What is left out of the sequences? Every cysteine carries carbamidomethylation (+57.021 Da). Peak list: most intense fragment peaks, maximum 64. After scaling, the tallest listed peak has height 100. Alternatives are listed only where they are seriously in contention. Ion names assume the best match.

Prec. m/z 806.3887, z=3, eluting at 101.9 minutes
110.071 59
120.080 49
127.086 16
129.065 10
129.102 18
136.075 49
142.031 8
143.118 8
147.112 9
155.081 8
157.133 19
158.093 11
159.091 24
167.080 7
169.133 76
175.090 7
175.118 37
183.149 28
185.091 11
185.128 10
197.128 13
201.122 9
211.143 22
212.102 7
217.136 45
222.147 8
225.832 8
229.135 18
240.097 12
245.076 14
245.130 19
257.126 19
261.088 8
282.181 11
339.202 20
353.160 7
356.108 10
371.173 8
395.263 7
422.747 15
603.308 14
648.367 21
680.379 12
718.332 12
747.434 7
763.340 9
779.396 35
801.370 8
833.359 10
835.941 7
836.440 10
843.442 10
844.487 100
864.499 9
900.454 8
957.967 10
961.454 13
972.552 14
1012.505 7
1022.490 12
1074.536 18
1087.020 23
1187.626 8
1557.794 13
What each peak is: {"y1-NH3+": 158.093, "imm(W)": 159.091, "y1+": 175.118, "a2+": 217.136, "b2+": 245.130, "int(PSW-H2O)": 353.160, "int(PSW)": 371.173, "y5+": 603.308, "y6+": 718.332, "y13++": 779.396, "y7+": 833.359, "y14++": 835.941, "y14++ iso1": 836.440, "y15++": 900.454, "y16++": 957.967, "y8+": 961.454, "y17++": 1022.490, "y9+": 1074.536, "y18++": 1087.020, "y10+": 1187.626, "y13+": 1557.794}
What it could be:
1. LMEEDELPSWIIKDDAEVER (very strong, 99%)
Matched intensity: 30% | Bond coverage: 13 of 19 | Residues the ladder does not order: L1-M2, P8-W10, A16-E19
Likely interfering peptide: AIPLPIQMYYQQQPVSTSVVR, 3+, precursor 806.76. Ions: b2+ 185.128, b3+ 282.181, b4+ 395.263, y6+ 648.367, y7+ 747.434, y8+ 844.487, b8+ 864.499

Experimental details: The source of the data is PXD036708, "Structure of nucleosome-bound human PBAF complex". The sample analysed here came from Homo sapiens. Sample details: strain: Expi293F; material: purified recombinant PBAF complex bound to acetylated nucleosome; treatment: DSS cross-linking with ADP-BeF3. The protein sample was treated with trypsin for digestion. The mass spectrometer used was Q Exactive, with HCD as the fragmentation method.